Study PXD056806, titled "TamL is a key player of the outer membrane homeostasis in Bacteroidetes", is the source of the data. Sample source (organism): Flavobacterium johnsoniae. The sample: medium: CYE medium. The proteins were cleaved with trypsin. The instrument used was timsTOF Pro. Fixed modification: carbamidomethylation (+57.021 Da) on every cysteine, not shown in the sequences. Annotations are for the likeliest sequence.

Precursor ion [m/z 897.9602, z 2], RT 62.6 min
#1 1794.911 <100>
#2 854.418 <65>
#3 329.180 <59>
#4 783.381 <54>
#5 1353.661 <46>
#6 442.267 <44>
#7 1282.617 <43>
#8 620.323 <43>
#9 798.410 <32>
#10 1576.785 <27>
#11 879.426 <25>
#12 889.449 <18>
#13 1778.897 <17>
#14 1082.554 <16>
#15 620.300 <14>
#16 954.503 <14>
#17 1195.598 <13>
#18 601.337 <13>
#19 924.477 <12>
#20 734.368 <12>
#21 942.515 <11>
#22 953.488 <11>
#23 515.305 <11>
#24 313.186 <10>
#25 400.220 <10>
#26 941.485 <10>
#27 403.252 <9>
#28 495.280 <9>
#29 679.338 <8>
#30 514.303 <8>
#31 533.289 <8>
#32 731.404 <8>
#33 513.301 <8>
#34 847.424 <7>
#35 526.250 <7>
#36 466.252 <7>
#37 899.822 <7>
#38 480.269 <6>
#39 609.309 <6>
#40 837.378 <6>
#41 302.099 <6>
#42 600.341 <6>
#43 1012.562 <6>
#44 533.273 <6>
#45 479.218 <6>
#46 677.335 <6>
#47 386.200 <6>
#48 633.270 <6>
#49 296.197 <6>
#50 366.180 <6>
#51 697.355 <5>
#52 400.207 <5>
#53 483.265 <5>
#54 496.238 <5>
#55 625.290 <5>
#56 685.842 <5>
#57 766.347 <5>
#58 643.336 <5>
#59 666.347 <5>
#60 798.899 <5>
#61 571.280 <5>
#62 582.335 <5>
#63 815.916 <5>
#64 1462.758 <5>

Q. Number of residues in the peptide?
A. 16 residues.

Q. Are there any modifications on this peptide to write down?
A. Modifications to report: none.

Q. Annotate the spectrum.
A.
mz,ion
313.186,internal-QIA
329.180,b3
400.220,internal-QIAS
442.267,b4
513.301,b5
533.289,y4
582.335,b6-H2O
600.341,b6
620.323,y5
677.335,y12 2+
697.355,b7-NH3
766.347,y6-NH3
783.381,y6
837.378,y7-NH3
847.424,y15 2+
854.418,y7
889.449,prec-NH3 2+
924.477,b9-NH3
953.488,y8
1012.562,b10
1195.598,y10
1282.617,y11
1353.661,y12
1576.785,y14-H2O
1794.911,prec

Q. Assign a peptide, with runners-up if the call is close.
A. TVQIASNQVAYSMLNR (confidence 0.99)

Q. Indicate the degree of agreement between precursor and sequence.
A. Against the calculated m/z of 897.9620, the error is -2.0 ppm.

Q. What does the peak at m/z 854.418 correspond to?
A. m/z 854.418 is labelled y7, which refers to the last 7 residues (AYSMLNR), charge 1+.

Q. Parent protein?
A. Aldo/keto reductase (BKM63_22275, A0A1J7BLW4), residues 185 to 200 (not unique: other genes encoding it, 1).